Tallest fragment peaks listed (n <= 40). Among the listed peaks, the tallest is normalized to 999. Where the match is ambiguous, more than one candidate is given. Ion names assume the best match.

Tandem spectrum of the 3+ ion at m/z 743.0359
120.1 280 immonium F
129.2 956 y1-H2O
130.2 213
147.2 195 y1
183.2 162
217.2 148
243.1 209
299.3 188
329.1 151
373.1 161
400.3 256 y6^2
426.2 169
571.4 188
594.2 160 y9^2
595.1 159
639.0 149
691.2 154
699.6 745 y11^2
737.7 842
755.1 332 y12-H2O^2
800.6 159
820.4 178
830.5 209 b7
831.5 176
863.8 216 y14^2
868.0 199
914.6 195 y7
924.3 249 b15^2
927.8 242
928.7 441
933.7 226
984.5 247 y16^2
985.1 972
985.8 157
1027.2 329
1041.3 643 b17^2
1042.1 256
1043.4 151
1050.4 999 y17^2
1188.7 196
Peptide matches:
  KMLEAQEPLC(cam)LDFRDAYK | 0.99
PTMs: carbamidomethylation on C10
Formula: C98H155N25O30S2
Bonds covered: 9 of 17

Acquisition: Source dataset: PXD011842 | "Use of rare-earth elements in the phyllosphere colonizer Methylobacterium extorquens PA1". The sample analysed here came from Methylorubrum extorquens PA1. Sample details: strain: PA1; material: bacterial cells. The proteins were cleaved with trypsin. Fragmentation was carried out by HCD, with Orbitrap Fusion as the instrument. MS2 resolution: low (0.5 m/z tolerance).